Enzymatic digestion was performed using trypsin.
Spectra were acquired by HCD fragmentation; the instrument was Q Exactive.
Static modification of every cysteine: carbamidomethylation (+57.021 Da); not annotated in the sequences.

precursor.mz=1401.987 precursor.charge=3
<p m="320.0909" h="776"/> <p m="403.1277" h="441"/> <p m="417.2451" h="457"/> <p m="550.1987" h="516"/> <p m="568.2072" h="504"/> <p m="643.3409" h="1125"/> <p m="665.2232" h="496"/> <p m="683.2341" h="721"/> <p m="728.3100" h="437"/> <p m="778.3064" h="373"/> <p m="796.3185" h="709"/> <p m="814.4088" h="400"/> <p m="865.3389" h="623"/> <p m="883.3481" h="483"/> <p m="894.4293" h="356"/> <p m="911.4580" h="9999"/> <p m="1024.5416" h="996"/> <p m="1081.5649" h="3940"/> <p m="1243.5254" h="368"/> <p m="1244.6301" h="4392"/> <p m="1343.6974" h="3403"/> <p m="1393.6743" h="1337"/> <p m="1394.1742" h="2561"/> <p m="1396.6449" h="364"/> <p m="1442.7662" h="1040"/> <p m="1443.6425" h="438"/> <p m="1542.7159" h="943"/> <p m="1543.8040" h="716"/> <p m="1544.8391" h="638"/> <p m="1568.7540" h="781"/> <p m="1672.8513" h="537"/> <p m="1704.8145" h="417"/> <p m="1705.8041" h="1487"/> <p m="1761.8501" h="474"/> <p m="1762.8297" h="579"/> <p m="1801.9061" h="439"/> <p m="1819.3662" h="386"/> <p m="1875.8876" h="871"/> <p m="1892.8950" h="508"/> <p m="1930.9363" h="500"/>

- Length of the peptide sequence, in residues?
  36 residues in total.

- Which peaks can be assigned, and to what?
  b3 320.0909, b4-H2O 403.1277, y3 417.2451, b5-H2O 550.1987, b5 568.2072, y5 643.3409, b6-H2O 665.2232, b6 683.2341, internal PKEEED 728.3100, b7-H2O 778.3064, b7 796.3185, y7 814.4088, b8-H2O 865.3389, b8 883.3481, y8-NH3 894.4293, y8 911.4580, y9 1024.5416, y10 1081.5649, y11 1244.6301, y12 1343.6974, y24(2+) 1393.6743, y24(2+) M+1 1394.1742, y13 1442.7662, y14 1543.8040, y15 1672.8513, y29(2+) 1704.8145, y16 1801.9061, y17 1930.9363

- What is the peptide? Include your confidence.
  1. N(deam)GM(ox)TFDLSWYSVPKEEEDKEEETVVYGIPGNPELER: confident

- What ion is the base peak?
  The peak at m/z 911.4580 is y8: the last 8 residues (PGNPELER), charge 1+.

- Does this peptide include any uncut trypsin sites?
  Cleavage was missed after K14 and K19, for a total of 2.

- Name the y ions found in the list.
  y3, y5, y7, y8, y9, y10, y11, y12, y13, y14, y15, y16, y17, y24 and y29.

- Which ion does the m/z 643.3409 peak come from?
  The ion y5 accounts for m/z 643.3409: the last 5 residues (PELER), charge 1+.